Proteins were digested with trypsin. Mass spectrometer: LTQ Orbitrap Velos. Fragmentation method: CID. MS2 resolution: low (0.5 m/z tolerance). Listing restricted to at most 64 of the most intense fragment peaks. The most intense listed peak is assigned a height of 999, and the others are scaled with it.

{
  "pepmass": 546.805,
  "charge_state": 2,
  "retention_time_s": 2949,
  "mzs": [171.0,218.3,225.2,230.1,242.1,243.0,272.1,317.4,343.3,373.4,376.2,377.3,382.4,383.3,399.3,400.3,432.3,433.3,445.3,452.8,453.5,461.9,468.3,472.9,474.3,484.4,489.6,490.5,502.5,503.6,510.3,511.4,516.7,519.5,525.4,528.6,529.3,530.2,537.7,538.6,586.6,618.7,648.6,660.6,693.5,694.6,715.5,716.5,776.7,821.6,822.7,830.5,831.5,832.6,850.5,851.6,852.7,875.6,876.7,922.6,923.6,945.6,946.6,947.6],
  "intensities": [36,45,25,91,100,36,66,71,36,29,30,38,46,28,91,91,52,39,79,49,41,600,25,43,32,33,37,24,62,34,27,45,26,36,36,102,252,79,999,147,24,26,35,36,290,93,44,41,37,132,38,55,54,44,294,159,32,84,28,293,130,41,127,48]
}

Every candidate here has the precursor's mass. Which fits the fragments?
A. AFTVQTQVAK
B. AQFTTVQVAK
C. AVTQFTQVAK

The answer is AVTQFTQVAK, option C. Compare the matched b and y ions: 8 for A, 9 for B and 15 for C.

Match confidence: confident, 99%
Peak annotations:
  218.3 y2
  317.4 y3
  445.3 y4
  693.5 y6
  821.6 y7
  922.6 y8
  461.9 y8^2
  511.4 y9^2
  875.6 b8
  946.6 b9
  529.3 b5-H2O or y5-NH3
  537.7 p-H2O^2
  694.6 y6 13C
  822.7 y7 13C
  876.7 b8 13C
  923.6 y8 13C
  947.6 b9 13C